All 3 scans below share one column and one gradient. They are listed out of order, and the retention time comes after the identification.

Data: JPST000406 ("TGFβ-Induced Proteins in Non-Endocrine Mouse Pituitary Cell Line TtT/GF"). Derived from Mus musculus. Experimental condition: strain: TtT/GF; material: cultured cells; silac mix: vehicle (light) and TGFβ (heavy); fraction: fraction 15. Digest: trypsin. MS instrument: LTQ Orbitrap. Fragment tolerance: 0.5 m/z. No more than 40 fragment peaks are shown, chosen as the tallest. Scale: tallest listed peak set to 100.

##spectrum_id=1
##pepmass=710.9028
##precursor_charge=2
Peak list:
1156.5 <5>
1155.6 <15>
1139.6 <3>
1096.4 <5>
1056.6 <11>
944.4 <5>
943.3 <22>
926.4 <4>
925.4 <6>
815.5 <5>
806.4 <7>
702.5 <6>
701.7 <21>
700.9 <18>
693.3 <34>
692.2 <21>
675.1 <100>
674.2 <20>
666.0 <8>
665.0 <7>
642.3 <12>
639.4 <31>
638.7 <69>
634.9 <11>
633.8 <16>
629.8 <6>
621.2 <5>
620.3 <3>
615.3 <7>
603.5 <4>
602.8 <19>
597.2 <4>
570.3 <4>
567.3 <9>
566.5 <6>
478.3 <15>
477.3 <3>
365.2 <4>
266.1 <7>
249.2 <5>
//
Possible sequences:
1. HQVIQTVHPVEK[Label:13C(6)]: secure, 99%
Peak annotations:
- y5, 615.3
- y7 +TV, 815.5
- y9 +IQ, 1056.6
- y10 +V, 1155.6
- y11(2+) +Q, 642.3
- b2 +HQ, 266.1
- b3 +V, 365.2
- b7, 806.4
- b10 +HPV, 1139.6
- b2-NH3, 249.2
- y4 or b4, 478.3
- y8 or b8, 943.3
- parent-H2O(2+), 701.7
- y10 13C, 1156.5
RT: 19.0 min

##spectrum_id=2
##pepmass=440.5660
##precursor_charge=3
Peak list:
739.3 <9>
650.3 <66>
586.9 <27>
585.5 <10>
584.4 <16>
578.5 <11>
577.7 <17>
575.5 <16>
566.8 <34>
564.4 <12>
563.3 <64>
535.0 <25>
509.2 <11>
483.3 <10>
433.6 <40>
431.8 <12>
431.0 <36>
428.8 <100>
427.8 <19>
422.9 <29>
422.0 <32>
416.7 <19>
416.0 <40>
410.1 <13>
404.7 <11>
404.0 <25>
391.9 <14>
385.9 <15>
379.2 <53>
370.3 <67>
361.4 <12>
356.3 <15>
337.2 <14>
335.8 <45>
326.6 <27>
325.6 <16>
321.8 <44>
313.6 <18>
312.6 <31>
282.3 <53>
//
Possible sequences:
1. FHHTFSPEIAK[Label:13C(6)]: secure, 99%
Peak annotations:
- y3 +IAK[Label:13C(6)], 337.2
- y5 +PE, 563.3
- y5(2+), 282.3
- y6 +S, 650.3
- y6(2+), 325.6
- y10(2+), 586.9
- b3 +FHH, 422.0
- b5(2+) +TF, 335.8
- b6(2+) +S, 379.2
- b7(2+) +P, 427.8
- b10(2+) +EIA, 584.4
- b8-H2O(2+), 483.3
- b10-H2O(2+), 575.5
- y5 13C, 564.4
RT: 32.1 min

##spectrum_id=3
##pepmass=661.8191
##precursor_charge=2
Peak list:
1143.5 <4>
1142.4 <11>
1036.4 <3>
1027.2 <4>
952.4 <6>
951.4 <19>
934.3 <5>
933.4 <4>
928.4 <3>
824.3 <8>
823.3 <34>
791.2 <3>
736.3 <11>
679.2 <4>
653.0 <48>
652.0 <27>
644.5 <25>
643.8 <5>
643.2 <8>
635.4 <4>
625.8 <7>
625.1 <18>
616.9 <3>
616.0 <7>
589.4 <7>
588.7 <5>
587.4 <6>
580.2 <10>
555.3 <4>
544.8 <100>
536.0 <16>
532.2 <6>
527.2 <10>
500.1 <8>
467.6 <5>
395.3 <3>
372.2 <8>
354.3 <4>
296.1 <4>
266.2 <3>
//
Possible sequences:
1. YAHQSGFHVDR[Label:13C(6)]: secure, 99%
Peak annotations:
- y2 +DR[Label:13C(6)], 296.1
- y3 +V, 395.3
- y4 +H, 532.2
- y5 +F, 679.2
- y6 +G, 736.3
- y7 +S, 823.3
- y8 +Q, 951.4
- y9(2+) +H, 544.8
- y10(2+) +A, 580.2
- b3 +YAH, 372.2
- b4 +Q, 500.1
- b5 +S, 587.4
- b6 +G, 644.5
- b7 +F, 791.2
- b8 +H, 928.4
- b10 +VD, 1142.4
- y8-H2O, 933.4
- y8-NH3, 934.3
- y9-H2O(2+), 536.0
- parent-H2O(2+), 653.0
- y7 13C, 824.3
- y8 13C, 952.4
- b10 13C, 1143.5
RT: 18.0 min